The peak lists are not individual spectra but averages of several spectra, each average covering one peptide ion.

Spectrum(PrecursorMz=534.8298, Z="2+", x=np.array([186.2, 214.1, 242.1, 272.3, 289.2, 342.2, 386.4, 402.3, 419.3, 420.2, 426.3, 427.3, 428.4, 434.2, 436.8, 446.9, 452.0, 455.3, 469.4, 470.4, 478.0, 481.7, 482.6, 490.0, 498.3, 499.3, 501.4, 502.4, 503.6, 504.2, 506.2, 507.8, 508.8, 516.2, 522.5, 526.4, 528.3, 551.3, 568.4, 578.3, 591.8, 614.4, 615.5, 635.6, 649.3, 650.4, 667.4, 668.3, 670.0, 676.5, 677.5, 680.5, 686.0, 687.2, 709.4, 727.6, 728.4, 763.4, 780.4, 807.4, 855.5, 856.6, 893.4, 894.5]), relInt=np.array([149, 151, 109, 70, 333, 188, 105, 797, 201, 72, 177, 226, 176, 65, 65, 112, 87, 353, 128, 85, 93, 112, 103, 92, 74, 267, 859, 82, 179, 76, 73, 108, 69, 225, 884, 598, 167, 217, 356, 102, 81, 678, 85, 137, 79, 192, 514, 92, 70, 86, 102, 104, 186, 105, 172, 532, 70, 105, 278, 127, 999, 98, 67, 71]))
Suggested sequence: NVQLLVINR (confident, 99%)
Modified residues: none
Theoretical neutral mass: 1067.6451 Da
Matched intensity: 56%
Protein match: L-2-aminoadipate reductase (lys1, P40976)
Position in protein: 643-651
Peaks accounted for:
* 855.5 = y7
* 501.4 = y4
* 402.3 = y3
* 614.4 = y5
* 727.6 = y6
* 667.4 = b6
* 568.4 = b5
* 455.3 = b4
* 289.2 = y2
* 780.4 = b7
* 427.3 = a4
* 551.3 = b5-NH3
* 650.4 = b6-NH3
* 342.2 = b3
* 214.1 = b2
* 186.2 = a2
* 856.6 = y7 isotope
* 478.0 = y8++
* 668.3 = b6 isotope
* 615.5 = y5 isotope
* 502.4 = y4 isotope
* 649.3 = b6-H2O
* 894.5 = b8
* 272.3 = y2-NH3
* 728.4 = y6 isotope

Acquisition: The sample was taken from Schizosaccharomyces pombe. The spectra were recorded with CID fragmentation. Fragment tolerance: 0.5 m/z.